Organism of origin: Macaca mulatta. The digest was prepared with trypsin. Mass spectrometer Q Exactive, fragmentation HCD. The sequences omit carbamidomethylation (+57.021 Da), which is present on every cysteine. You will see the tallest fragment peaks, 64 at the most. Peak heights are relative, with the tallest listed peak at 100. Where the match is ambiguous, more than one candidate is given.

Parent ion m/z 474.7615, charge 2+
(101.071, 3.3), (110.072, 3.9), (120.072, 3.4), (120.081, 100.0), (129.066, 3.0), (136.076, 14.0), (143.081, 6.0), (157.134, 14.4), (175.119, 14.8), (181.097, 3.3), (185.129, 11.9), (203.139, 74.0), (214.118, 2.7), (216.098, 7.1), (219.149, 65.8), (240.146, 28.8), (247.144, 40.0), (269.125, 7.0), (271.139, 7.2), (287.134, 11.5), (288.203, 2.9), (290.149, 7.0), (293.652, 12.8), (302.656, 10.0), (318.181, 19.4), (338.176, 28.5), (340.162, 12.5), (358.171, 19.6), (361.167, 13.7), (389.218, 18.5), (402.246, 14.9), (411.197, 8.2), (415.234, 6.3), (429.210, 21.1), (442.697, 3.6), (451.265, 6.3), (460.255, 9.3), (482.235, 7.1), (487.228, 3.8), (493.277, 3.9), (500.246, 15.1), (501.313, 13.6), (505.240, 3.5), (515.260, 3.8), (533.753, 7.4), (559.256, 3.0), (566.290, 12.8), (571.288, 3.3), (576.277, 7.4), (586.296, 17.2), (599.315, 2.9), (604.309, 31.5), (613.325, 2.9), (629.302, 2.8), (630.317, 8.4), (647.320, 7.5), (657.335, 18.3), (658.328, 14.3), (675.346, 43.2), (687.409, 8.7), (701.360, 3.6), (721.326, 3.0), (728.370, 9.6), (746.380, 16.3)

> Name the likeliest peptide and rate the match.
{"FVAASQAALA": "firm"}

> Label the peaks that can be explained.
203.139 (y2), 247.144 (b2), 318.181 (b3), 389.218 (b4), 604.309 (b6), 675.346 (b7), 746.380 (b8), 185.129 (y2-H2O), 613.325 (y7-H2O), 586.296 (b6-H2O), 657.335 (b7-H2O), 728.370 (b8-H2O), 219.149 (a2), 143.081 (AA internal), 216.098 (SQ internal), 269.125 (ASQ-H2O internal), 271.139 (QAA internal), 287.134 (ASQ internal), 358.171 (AASQ internal), 101.071 (imm(Q)), 120.081 (imm(F))

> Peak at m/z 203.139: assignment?
At m/z 203.139: y2, corresponding to the last 2 residues (LA), charge 1+.

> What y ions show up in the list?
y2.